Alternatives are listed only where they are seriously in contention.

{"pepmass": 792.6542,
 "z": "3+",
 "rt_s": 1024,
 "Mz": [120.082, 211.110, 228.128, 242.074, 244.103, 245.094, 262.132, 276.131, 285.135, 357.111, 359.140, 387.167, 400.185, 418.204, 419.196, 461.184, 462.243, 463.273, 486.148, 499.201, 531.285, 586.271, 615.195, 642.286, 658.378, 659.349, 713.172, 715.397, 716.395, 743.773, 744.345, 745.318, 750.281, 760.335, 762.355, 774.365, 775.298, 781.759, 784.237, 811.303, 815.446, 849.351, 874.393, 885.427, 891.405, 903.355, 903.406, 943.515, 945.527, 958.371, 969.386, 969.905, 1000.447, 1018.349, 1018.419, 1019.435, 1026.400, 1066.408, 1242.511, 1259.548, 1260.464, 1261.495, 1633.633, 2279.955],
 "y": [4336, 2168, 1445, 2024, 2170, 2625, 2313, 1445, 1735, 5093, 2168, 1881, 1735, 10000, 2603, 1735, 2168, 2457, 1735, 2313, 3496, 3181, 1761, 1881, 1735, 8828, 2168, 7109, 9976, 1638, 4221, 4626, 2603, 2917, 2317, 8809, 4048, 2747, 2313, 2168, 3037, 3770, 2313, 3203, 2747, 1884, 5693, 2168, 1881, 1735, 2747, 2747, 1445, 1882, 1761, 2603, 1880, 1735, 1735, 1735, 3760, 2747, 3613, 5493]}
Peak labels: y3 +NER at 418.20; y4 +I at 531.29; y5 +Q at 659.35; y6 +D at 774.37; y7 +E at 903.41; b5 at 586.27; b7 +SA at 744.35; b8 +F at 891.41; y8-H2O at 1000.45; y18-NH3++ at 1066.41; b2-NH3 at 211.11; b8-NH3 at 874.39; NPM(ox) internal at 359.14; immonium F at 120.08
Top candidate: INNPM(ox)SAFQDS(ph)GDEDQINER (fairly confident)
Modified residues: oxidation on M5 and phosphorylation on S11
Share of listed intensity explained: 31%
Observed mass: 2374.941 Da
Specificity: one end was not made by the enzyme
Stretches of unproven order: I1-M5, S6-A7, Q9-D13, N18-R20

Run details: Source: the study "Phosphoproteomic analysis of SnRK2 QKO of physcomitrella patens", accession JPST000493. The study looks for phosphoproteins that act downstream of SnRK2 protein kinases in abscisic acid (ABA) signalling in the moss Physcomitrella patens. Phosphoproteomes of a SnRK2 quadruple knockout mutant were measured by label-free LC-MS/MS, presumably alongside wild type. Recorded for this sample: organism: Physcomitrella patens. The proteins underwent trypsin digestion. Instrument of acquisition: TripleTOF 5600.